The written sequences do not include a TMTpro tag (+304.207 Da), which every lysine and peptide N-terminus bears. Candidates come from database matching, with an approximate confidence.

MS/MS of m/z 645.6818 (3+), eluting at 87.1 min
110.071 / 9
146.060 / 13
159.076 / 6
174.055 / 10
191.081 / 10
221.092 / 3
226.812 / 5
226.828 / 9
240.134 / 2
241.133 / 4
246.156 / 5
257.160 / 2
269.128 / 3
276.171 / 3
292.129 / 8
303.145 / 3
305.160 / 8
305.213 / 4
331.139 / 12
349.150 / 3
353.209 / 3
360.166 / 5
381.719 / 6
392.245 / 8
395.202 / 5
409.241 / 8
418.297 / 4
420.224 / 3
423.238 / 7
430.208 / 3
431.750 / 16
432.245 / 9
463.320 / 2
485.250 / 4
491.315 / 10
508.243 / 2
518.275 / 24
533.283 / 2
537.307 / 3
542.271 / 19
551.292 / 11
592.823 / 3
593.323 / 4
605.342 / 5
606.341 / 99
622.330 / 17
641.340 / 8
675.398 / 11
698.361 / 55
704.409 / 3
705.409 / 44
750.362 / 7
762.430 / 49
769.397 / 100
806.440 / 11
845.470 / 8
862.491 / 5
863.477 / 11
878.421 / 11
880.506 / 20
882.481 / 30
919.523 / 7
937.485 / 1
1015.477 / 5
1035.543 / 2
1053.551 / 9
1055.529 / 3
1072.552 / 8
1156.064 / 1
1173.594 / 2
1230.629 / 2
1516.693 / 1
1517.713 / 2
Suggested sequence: SVDVGTW(kyn)IAGVGYRF (confidence 0.90)
Modified residues: oxidation to kynurenine on W7 | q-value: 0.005 | Order taken from the database: Y13-F15
Interpreted peaks: 769.397 -> y7; 606.341 -> b3; 698.361 -> y6; 762.430 -> b5; 705.409 -> b4; 882.481 -> y8; 542.271 -> y4; 331.139 -> internal-GTW(kyn)-H2O; 863.477 -> b6; 491.315 -> b2; 1053.551 -> b7; 305.160 -> y2-NH3; 1072.552 -> y9; 292.129 -> internal-TW(kyn); 392.245 -> b1; 641.340 -> y5; 845.470 -> b6-H2O; 159.076 -> internal-GT; 305.213 -> tag ion; 485.250 -> y3; 349.150 -> internal-GTW(kyn); 221.092 -> internal-GY; 1055.529 -> y9-NH3; 1035.543 -> b7-H2O; 463.320 -> a2; 1230.629 -> y11; 1173.594 -> y10

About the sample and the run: The proteins had been digested by trypsin. Data acquired on Orbitrap Fusion Lumos.